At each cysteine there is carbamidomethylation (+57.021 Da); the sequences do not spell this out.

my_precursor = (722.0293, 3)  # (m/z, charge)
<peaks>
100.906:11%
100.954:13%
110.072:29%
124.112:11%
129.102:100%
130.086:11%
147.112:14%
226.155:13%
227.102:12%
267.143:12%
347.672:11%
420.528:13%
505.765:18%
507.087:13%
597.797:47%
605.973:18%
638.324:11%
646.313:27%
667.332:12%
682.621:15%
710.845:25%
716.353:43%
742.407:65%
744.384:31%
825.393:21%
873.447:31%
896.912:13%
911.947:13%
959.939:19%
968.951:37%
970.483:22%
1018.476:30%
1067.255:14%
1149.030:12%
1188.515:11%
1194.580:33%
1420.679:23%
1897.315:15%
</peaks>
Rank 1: KVDTAGTAPEPSHMPESGPKK
How sure: very strong
Other candidates: n/a
PTMs: none
Precursor error: +1.4 ppm
Matched intensity: 75%
Cleavages seen: 9 of 20
Annotation:
<peaks>
100.906:11% (?)
100.954:13% (?)
110.072:29% (imm. H)
124.112:11% (?)
129.102:100% (y1-H2O)
130.086:11% (y1-NH3)
147.112:14% (y1)
226.155:13% (internal-PK)
227.102:12% (internal-PE)
267.143:12% (?)
347.672:11% (?)
420.528:13% (?)
505.765:18% (?)
507.087:13% (?)
597.797:47% (y11 2+)
605.973:18% (?)
638.324:11% (?)
646.313:27% (b13 2+)
667.332:12% (?)
682.621:15% (?)
710.845:25% (y13 2+)
716.353:43% (prec-NH3 3+)
742.407:65% (y7)
744.384:31% (b8)
825.393:21% (y16 2+)
873.447:31% (y8)
896.912:13% (b18 2+)
911.947:13% (?)
959.939:19% (y19-H2O 2+)
968.951:37% (y19 2+)
970.483:22% (b10)
1018.476:30% (y20 2+)
1067.255:14% (?)
1149.030:12% (?)
1188.515:11% (?)
1194.580:33% (y11)
1420.679:23% (y13)
1897.315:15% (?)
</peaks>

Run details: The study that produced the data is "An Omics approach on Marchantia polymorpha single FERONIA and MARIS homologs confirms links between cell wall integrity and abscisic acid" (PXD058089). This sample is of Marchantia polymorpha origin. Recorded for this sample: run type: fraction series; material: thallus with rhizoids; pooled conditions: Tak-1, Tak-2, Mpfer-1, Mpmri-1; extract: strong cation exchange fractionation; fraction: SCX fraction 8. Proteins were proteolysed with trypsin. Instrument: Q Exactive Plus (fragmentation by HCD).